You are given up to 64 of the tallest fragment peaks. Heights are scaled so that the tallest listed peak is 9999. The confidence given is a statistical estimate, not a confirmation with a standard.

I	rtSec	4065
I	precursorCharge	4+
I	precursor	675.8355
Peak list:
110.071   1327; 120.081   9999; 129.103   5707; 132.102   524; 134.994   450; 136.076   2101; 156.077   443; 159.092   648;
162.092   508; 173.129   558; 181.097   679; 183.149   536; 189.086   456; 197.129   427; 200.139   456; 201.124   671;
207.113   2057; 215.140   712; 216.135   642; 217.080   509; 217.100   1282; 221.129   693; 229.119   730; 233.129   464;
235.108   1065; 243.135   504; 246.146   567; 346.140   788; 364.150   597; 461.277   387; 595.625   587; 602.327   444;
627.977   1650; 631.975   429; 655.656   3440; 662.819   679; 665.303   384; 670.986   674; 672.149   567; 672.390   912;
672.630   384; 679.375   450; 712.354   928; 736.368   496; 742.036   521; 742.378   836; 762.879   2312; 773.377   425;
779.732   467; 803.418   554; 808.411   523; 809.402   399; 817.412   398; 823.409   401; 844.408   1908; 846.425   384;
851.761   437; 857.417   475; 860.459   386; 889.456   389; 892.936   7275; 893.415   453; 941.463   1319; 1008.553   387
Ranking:
* FSELAEDKENYKKFYEAFSKNL [90%]
Elemental formula: C125H182N28O39 | Monoisotopic mass: 2699.3119 Da | Precursor error: +0.4 ppm | Matched intensity: 32% | Backbone bonds with an ion: 8 of 21 | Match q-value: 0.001 | Protein match: Heat shock protein HSP 90-beta (HSP90AB1, P08238) | Measured neutral mass: 2699.313 Da | Residues the ladder does not order: A5-E16, A17-F18, S19-K20
Peak labels: 120.081 [imm F]; 132.102 [y1]; 136.076 [imm Y]; 207.113 [a2]; 217.100 [b2-H2O]; 229.119 [y2-NH3]; 235.108 [b2]; 246.146 [y2]; 346.140 [b3-H2O]; 364.150 [b3]; 461.277 [y4]; 679.375 [y6]; 742.036 [y18³⁺]; 779.732 [y19³⁺]; 851.761 [y21³⁺]

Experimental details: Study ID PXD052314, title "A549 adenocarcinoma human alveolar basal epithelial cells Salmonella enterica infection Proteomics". The study's record names Escherichia coli and Homo sapiens. The sample: strain: A549; material: cells. The peptides were not produced by a protease digestion step. Setup: Orbitrap Exploris 480, HCD.